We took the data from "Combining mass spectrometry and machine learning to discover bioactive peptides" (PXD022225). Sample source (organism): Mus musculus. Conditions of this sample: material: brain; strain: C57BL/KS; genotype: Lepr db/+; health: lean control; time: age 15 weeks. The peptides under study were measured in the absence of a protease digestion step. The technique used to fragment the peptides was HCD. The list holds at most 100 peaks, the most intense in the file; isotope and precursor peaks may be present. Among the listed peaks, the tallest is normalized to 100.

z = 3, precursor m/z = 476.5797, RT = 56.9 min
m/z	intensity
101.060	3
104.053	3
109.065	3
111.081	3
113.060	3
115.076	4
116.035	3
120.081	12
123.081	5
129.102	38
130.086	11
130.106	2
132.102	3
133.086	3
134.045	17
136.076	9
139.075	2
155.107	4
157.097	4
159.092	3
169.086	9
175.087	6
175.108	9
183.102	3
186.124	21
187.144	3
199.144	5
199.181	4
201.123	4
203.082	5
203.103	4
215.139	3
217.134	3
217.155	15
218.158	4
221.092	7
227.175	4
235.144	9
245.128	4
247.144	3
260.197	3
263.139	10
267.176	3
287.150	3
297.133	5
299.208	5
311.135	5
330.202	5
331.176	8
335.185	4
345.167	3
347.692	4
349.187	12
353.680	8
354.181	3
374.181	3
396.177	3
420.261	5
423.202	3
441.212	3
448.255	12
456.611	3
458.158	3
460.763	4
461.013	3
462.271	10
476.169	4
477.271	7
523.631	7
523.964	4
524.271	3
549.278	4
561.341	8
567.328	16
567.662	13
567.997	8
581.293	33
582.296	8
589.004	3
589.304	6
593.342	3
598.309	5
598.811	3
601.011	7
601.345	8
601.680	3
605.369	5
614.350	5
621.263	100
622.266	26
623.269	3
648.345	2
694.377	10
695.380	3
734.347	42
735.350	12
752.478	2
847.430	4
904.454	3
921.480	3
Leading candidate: FRDSDILGKYVD
Match confidence: 99%
Modifications: none | Matched intensity: 47% | From protein: 10 kDa heat shock protein, mitochondrial (Hspe1, Q64433) | Position in protein: 91-102 | Organism: Mus musculus | Residues the ladder does not order: F1-D5
Peak assignments:
116.035	y1-H2O
120.081	immonium F
134.045	y1
136.076	immonium Y
287.150	b2-NH3
299.208	internal LGK
311.135	b5++
347.692	y6++
349.187	internal GKY
396.177	y3
448.255	internal GKYV
462.271	internal LGKY
524.271	y4
581.293	y5
582.296	y5 iso1
589.304	b10-H2O++
598.309	b10++
598.811	b10++ iso1
621.263	b5
622.266	b5 iso1
623.269	b5 iso2
694.377	y6
695.380	y6 iso1
734.347	b6
735.350	b6 iso1
847.430	b7
904.454	b8